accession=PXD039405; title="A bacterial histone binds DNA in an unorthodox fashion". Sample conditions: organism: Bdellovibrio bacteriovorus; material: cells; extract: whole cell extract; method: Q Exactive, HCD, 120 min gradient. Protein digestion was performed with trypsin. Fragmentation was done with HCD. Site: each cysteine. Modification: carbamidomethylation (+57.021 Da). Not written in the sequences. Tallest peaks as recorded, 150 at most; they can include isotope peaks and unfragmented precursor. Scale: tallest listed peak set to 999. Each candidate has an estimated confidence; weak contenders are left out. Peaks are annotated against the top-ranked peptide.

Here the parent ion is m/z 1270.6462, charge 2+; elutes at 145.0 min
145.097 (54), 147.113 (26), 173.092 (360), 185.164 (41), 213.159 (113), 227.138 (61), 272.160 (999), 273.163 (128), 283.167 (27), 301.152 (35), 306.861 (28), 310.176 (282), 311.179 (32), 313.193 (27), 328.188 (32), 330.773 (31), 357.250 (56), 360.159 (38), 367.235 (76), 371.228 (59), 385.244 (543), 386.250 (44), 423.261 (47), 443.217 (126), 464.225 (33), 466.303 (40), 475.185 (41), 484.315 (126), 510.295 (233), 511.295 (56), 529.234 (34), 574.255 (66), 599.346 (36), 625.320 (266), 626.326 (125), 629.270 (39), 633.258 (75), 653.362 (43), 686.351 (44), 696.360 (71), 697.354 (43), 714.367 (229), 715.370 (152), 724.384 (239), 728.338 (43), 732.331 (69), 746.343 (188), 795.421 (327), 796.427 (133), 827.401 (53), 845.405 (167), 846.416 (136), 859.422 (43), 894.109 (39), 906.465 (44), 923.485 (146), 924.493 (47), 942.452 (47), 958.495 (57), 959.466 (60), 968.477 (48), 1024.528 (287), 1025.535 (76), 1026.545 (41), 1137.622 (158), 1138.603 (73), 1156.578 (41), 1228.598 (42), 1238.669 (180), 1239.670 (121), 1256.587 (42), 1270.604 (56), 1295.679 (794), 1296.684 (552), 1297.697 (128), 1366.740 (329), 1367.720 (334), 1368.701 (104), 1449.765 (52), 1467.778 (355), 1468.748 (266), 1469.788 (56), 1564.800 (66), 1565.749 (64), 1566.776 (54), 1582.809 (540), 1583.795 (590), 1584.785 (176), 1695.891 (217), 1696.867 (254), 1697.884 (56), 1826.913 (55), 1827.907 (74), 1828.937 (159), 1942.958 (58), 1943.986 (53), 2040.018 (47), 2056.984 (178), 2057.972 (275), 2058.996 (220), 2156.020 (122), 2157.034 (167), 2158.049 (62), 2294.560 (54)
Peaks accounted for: 145.097 = a2, 147.113 = y1, 173.092 = b2, 185.164 = int. VI-CO, 213.159 = int. VI, 272.160 = b3, 273.163 = b3 isotope, 301.152 = int. TQA, 310.176 = y2, 311.179 = y2 isotope, 328.188 = int. IVD, 357.250 = a4, 360.159 = int. DMI, 367.235 = b4-H2O, 385.244 = b4, 386.250 = b4 isotope, 423.261 = y3, 443.217 = int. IVDD, 466.303 = b5-H2O, 475.185 = int. DDMI, 484.315 = b5, 510.295 = y4, 511.295 = y4 isotope, 599.346 = b6, 625.320 = y5, 626.326 = y5 isotope, 696.360 = b7-H2O, 714.367 = b7, 715.370 = b7 isotope, 724.384 = y6, 795.421 = y7, 796.427 = y7 isotope, 827.401 = b8-H2O, 845.405 = b8, 906.465 = y8-NH3, 923.485 = y8, 924.493 = y8 isotope, 958.495 = b9, 1024.528 = y9, 1025.535 = y9 isotope, 1026.545 = y9 2nd isotope, 1137.622 = y10, 1156.578 = b11-H2O, 1238.669 = y11, 1239.670 = y11 isotope, 1295.679 = y12, 1296.684 = y12 isotope, 1297.697 = y12 2nd isotope, 1366.740 = y13, 1449.765 = y14-H2O, 1467.778 = y14, 1564.800 = y15-H2O, 1565.749 = y15-NH3, 1582.809 = y15, 1695.891 = y16, 1826.913 = y17, 1827.907 = y17 isotope, 2056.984 = y19, 2057.972 = y19 isotope, 2156.020 = y20, 2157.034 = y20 isotope, 2158.049 = y20 2nd isotope
Plausible peptides:
1) TAVIVDDMIDTAGTLTQAVDSLYK, 99%
Formula: C110H182N26O40S; Calculated mass: 2539.2727 Da; Backbone bonds with an ion: 22 of 23; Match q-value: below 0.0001; Organism: Bdellovibrio bacteriovorus; Measured neutral mass: 2539.278 Da